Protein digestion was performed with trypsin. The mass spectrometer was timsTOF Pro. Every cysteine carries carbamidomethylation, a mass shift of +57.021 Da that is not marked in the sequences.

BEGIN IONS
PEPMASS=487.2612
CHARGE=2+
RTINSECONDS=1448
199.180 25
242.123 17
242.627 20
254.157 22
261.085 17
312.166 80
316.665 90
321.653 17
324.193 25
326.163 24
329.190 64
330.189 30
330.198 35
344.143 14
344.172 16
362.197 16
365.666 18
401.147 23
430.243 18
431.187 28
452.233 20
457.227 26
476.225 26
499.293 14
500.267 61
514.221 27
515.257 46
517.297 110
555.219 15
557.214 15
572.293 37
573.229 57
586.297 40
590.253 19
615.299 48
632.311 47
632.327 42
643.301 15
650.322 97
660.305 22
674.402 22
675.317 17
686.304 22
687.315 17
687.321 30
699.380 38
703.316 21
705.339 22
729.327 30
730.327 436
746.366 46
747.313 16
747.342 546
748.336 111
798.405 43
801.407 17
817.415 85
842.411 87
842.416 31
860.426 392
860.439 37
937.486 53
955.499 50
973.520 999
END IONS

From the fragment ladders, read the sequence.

The precursor ion at m/z 487.2612 carries charge 2+, so its neutral mass is 972.508 Da.

Starting from water plus a proton (19.018), the y series reads from the C-terminus:
y ion 517.297: +498.279 = a gap that this step does not resolve
y ion 632.327: +115.030 = D
y ion 747.342: +115.015 = D
y ion 860.439: +113.097 = L/I
Beyond the last y ion, up to the whole peptide (MH+): 113.08 = L/I

b ions in order from the N-terminus, measured from a proton (1.007):
b ion 457.227: +456.220 = a gap that this step does not resolve
b ion 643.301: +186.074 = W
MH+ less water exceeds the last b ion by 312.20, corresponding to possibly R + R

Together the steps give LLDDW(312.20 Da), with each open stretch written as its mass. Read L as L or I.

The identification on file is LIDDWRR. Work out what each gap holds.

- RR: calculated 312.202, observed 312.20
Its calculated mass is 972.514 Da, and the precursor gives 972.508.

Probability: 0.95
Labelled peaks: 973.520 -> parent, 747.342 -> y5, 730.327 -> y5-NH3, 517.297 -> y3, 316.665 -> y4++, 500.267 -> y3-NH3, 615.299 -> y4-NH3, 632.327 -> y4, 860.439 -> y6, 842.416 -> y6-H2O, 729.327 -> y5-H2O, 457.227 -> b4, 199.180 -> a2, 324.193 -> b3-H2O, 365.666 -> y5-NH3++, 643.301 -> b5, 344.143 -> int IDD